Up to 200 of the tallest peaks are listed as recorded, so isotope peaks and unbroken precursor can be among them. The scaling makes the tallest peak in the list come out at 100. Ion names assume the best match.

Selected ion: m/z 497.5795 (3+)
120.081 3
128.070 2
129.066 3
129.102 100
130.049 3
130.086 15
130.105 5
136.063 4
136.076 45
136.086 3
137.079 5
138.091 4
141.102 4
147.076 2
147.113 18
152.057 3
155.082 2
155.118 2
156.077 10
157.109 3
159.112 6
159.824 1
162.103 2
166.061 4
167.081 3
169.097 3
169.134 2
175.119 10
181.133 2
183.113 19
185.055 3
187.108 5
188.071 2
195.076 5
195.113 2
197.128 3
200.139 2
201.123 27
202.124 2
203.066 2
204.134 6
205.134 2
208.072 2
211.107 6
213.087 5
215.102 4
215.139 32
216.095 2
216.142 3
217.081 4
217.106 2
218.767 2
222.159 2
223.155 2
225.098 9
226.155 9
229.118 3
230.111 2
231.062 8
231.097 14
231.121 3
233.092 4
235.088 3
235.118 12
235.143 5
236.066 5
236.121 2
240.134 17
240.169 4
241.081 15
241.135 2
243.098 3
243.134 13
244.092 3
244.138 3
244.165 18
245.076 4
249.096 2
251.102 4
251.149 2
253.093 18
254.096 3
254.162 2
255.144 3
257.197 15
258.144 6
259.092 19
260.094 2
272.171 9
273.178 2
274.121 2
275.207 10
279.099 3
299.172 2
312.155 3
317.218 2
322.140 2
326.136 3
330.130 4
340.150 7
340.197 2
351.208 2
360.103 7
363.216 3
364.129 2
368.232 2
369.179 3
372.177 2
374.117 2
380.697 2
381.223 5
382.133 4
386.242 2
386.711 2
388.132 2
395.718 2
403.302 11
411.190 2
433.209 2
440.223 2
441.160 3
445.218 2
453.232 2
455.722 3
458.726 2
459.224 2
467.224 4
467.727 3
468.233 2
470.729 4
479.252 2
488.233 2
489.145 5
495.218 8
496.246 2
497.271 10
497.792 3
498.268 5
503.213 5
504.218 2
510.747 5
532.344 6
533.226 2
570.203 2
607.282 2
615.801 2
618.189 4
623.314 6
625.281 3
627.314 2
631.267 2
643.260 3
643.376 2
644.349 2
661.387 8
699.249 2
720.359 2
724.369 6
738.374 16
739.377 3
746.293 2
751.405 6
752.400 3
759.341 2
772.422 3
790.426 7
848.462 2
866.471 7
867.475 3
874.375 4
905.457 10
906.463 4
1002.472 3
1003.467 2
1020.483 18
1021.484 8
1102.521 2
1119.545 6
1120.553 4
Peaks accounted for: y1 (147.113), y2 (275.207), y3 (403.302), y4 (532.344), y5 (661.387), y6 (790.426), y6 2+ (395.718), y7 (905.457), y7 2+ (453.232), y8 (1020.483), y8 2+ (510.747), y9 (1119.545), b2 (243.134), b3 (372.177), y1-H2O (129.102), y1-NH3 (130.086), y2-H2O (257.197), y5-H2O (643.376), y6-H2O (772.422), y6-H2O 2+ (386.711), y8-H2O (1002.472), y9-NH3 (1102.521), y10-H2O 2+ (615.801), a2 (215.139), internal VDD (330.130), internal DDE (360.103), internal EKK-H2O (368.232), internal DEE (374.117), internal EKK (386.242), internal EEE (388.132), internal DDEE (489.145), y1-H2O isotope (130.105), a2 isotope (216.142), b2 isotope (244.138), y7 isotope (906.463), y8-H2O isotope (1003.467), y8 isotope (1021.484), y9 isotope (1120.553)
ID: IEEVDDEEEKKK, 99%
Modified residues: none
Mass error: +1.3 ppm
Matched intensity: 35%
Bonds covered: 10 of 11
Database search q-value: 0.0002
Protein match: Heat shock protein 90 (ALT_6324, A0AAN4PLP3)

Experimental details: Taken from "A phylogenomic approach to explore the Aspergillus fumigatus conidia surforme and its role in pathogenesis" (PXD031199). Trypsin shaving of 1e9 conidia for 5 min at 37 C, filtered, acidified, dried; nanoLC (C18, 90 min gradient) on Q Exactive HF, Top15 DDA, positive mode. Sample conditions: material: conidial surface peptides (trypsin shaving); medium: potato dextrose agar. The peptides result from digestion with trypsin. Instrument: Q Exactive HF.